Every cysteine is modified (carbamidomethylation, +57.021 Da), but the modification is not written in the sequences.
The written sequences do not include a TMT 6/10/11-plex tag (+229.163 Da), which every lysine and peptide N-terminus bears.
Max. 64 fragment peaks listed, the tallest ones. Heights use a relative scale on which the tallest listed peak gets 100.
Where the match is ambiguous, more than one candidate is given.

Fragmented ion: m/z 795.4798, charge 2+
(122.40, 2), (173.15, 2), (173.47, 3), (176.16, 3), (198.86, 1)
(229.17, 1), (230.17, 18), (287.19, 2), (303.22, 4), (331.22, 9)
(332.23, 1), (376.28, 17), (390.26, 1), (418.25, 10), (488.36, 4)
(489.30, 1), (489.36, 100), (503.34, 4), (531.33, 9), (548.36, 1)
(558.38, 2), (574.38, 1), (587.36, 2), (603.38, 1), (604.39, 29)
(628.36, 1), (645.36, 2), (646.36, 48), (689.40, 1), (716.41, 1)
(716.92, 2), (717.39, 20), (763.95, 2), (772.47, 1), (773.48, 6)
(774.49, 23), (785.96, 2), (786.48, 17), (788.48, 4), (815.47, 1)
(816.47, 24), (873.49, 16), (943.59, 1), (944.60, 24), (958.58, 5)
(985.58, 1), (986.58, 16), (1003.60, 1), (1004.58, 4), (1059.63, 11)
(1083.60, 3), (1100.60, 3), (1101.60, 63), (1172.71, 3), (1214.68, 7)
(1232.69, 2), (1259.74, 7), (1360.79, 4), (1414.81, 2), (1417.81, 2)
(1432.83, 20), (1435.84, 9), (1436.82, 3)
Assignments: 376.28: y1 +K | 489.36: y2 +L | 604.39: y3 +N(deam) | 774.49: y5 +GL | 944.60: y7 +AV | 1059.63: y8 +D | 1172.71: y9 +I | 1259.74: y10 +S | 331.22: b1 +T | 418.25: b2 +S | 531.33: b3 +I | 646.36: b4 +D | 717.39: b5 +A | 816.47: b6 +V | 873.49: b7 +G | 986.58: b8 +L | 1101.60: b9 +N(deam) | 1214.68: b10 +L | 587.36: y3-NH3 | 628.36: b4-H2O | 1083.60: b9-H2O | 303.22: a1 | 390.26: a2 | 503.34: a3 | 689.40: a5 | 788.48: a6 | 958.58: a8 | 786.48: prec-H2O²⁺ | 230.17: intact tag
What it could be:
- TSIDAVGLN(deam)LK (99%)
PTMs: deamidation on N9 | Molecular formula: C65[13C]8H126N14[15N]2O22 | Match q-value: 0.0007 | Protein's organism: Chlamydomonas reinhardtii

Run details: Sample organism: Chlamydomonas reinhardtii. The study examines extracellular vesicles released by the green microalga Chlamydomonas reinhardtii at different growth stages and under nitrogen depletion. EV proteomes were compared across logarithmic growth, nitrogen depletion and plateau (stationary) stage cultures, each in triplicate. Cells grown in TAP or nitrogen-free TAP under continuous light at 25 °C; extracellular vesicles isolated from culture medium and proteins analysed by LC-MS/MS on an Orbitrap Fusion. Experimental condition: material: extracellular vesicles from culture medium. Proteolytic enzyme: trypsin. Instrument: Orbitrap Fusion; fragmentation: HCD.